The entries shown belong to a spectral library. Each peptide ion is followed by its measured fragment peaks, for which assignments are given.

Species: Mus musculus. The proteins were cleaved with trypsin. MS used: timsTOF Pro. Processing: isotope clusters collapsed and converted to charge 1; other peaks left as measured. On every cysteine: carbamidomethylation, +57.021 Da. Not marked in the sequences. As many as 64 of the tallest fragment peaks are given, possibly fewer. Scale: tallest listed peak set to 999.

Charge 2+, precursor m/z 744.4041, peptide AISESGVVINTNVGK
217.080 28 int SE
272.157 38 b(3)+
304.110 58 int SES
340.147 27
343.123 64
358.158 30
361.132 39 int SESG
383.189 82 b(4)-H2O+
401.198 50 b(4)+
415.214 31
417.241 103 y(4)+
432.170 44
432.206 63
438.243 32
442.189 62
443.218 63
460.201 109
466.237 49
509.233 35
513.226 77
518.290 208 y(5)+
523.252 32
527.248 44 b(6)-H2O+
531.234 60
541.257 85
542.296 106
545.253 55 b(6)+
559.269 53
583.295 46
598.277 45
615.304 67 y(6)-NH3+
616.321 81
626.309 73 b(7)-H2O+
630.303 31
632.332 465 y(6)+
641.363 29
644.322 177 b(7)+
654.350 27
672.351 33
728.395 40 y(7)-NH3+
729.387 29
768.403 27
827.462 69 y(8)-NH3+
828.451 33
844.485 999 y(8)+
855.431 57
884.478 40
926.471 116
928.447 26
943.555 220 y(9)+
977.474 29
1000.576 435 y(10)+
1025.544 34
1070.576 31 y(11)-NH3+
1087.609 478 y(11)+
1098.534 33
1129.598 60
1163.595 39
1197.598 45
1216.654 26 y(12)+
1217.639 42
1286.658 44 y(13)-NH3+
1303.686 243 y(13)+
1363.686 34
Match confidence: 0.99

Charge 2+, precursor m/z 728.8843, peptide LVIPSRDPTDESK
248.159 14
333.173 13
344.120 15
345.172 18 y(3)-H2O+
350.129 13
361.148 30
363.184 14 y(3)+
434.221 13
502.192 15
548.234 19
568.218 32
575.211 17
604.240 14
608.742 11
658.297 11 y(6)-H2O+
665.253 25
676.313 88 y(6)+
680.233 12
683.244 58
694.337 55
736.324 28
754.282 105
764.320 93
769.342 21
781.453 86 b(7)+
867.368 79
898.383 16
996.416 13
1024.437 19
1053.430 82
1056.454 10
1079.482 10
1094.578 13 b(10)+
1114.502 21 y(10)-NH3+
1131.526 326 y(10)+
1185.498 18
1216.496 20
1223.625 15 b(11)+
1244.602 77 y(11)+
1246.616 12
1299.567 10
1322.555 24
1330.596 11
1343.656 36 y(12)+
1438.746 21
1441.596 11
1456.759 999 precursor+
1457.650 753
1545.667 10
Match confidence: 0.99